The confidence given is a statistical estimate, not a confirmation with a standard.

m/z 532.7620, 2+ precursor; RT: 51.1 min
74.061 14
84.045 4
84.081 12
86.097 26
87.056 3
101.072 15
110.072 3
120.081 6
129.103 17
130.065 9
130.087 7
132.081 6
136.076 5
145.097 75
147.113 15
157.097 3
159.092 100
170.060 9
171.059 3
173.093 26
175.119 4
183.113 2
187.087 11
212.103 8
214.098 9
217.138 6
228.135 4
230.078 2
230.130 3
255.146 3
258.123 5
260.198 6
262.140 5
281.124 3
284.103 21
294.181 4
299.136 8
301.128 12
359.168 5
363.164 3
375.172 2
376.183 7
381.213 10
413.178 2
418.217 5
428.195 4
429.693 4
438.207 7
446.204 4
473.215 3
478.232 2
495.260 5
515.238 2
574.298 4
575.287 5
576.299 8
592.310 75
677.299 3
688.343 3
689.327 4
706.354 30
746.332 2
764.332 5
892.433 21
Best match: TAWNPNSFK
Assignment confidence: 0.99
Lower-ranked matches: none
Mods: none | Molecular formula: C49H69N13O14 | Calculated mass: 1063.5087 Da | Matched intensity: 71% | Source protein: Alpha-xylosidase (PBR_1772, D8DW61) | Species: Segatella baroniae | Precursor neutral mass: 1063.509 Da
Ion assignments:
- 147.113: y(1)
- 294.181: y(2)
- 381.213: y(3)
- 495.260: y(4)
- 592.310: y(5)
- 706.354: y(6)
- 892.433: y(7)
- 173.093: b(2)
- 359.168: b(3)
- 473.215: b(4)
- 129.103: y(1)-H2O
- 130.087: y(1)-NH3
- 478.232: y(4)-NH3
- 574.298: y(5)-H2O
- 575.287: y(5)-NH3
- 688.343: y(6)-H2O
- 689.327: y(6)-NH3
- 438.207: y(7)-NH3^2
- 74.061: a(1)
- 145.097: a(2)
- 212.103: internal-NP
- 230.130: internal-AW-CO
- 258.123: internal-AW
- 281.124: internal-PNS-H2O
- 299.136: internal-PNS
- 301.128: internal-WN
- 413.178: internal-NPNS
- 446.204: internal-PNSF
- 84.081: imm(K-NH3)
- 87.056: imm(N)
- 120.081: imm(F)
- 159.092: imm(W)

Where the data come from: Species of origin: Segatella baroniae B14. Recorded for this sample: strain: B14; material: cells; medium: M2-B. The protein sample was treated with trypsin for digestion. Mass spectrometer: Q Exactive HF. Fragmentation method: HCD.